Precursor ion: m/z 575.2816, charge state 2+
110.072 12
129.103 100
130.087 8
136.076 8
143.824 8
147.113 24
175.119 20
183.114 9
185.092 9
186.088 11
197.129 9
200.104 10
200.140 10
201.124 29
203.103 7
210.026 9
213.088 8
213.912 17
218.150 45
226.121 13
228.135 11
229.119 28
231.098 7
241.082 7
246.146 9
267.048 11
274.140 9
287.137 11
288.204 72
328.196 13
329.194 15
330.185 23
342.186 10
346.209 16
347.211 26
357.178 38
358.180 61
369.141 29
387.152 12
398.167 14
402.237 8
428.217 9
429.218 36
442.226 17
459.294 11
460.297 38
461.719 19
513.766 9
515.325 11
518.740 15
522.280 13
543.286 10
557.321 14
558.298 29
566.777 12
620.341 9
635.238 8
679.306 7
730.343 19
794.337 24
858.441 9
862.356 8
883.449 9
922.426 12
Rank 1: LNKDM[Oxidation]EDLR
Probability: 99%
Elemental formula: C46H80N14O18S
Protein match: Apolipoprotein A-Ib (apoa1b, A0A0R4IKF0)
Measured neutral mass: 1148.549 Da
Assigned peaks:
175.119	y1
288.204	y2
679.306	y5
794.337	y6
922.426	y7
461.719	y7²⁺
518.740	y8²⁺
228.135	b2
862.356	b7
730.343	y6-CH4SO
200.140	a2
543.286	p-CH4SO²⁺
566.777	p-NH3²⁺

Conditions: Organism: Danio rerio. Enzyme used for proteolysis: trypsin. Precursors were fragmented using HCD; instrument: Q Exactive HF.